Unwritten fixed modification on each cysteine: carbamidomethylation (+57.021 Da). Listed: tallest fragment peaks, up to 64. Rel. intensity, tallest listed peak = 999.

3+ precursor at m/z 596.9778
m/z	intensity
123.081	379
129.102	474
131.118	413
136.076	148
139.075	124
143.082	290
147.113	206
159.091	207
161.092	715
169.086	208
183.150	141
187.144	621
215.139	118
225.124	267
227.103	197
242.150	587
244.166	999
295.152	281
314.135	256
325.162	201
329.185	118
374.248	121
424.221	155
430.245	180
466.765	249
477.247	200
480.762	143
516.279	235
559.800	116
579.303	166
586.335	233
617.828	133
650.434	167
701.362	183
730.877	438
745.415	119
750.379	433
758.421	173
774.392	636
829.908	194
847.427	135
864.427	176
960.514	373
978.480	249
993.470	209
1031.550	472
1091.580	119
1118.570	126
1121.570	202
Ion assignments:
| m/z | ion |
|---|---|
| 147.113 | y1 +K |
| 244.166 | y2 +P |
| 430.245 | y3 +W |
| 586.335 | y5 +GV |
| 701.362 | y6 +N[+0.9840] |
| 864.427 | y7 +Y |
| 993.470 | y8 +E |
| 1121.570 | y9 +K |
| 617.828 | y10++ +I |
| 730.877 | y12++ +PE |
| 774.392 | y13++ +S |
| 242.150 | b2 +IQ |
| 329.185 | b3 +S |
| 129.102 | y1-H2O |
| 829.908 | y14-NH3++ |
| 225.124 | b2-NH3 |
| 314.135 | internal SPE |
| 136.076 | Imm-Y |
| 159.091 | Imm-W |
Best hit: IQSPEIKEYN[+0.9840]GVWPK - 0.50 or IQSPELKEYN[+0.9840]GVWPK - 0.50
Observed mass: 1787.912 Da

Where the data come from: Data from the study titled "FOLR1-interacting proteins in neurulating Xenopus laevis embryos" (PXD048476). Species of origin: Xenopus laevis. Stage 16 embryo lysates; FOLR1 immunoprecipitation with cross-linked protein G beads; short SDS-PAGE run; in-gel trypsin digestion; nanoLC C18 separation on Q Exactive Plus; top 15 HCD data-dependent acquisition; X! Tandem search. Protease used: trypsin.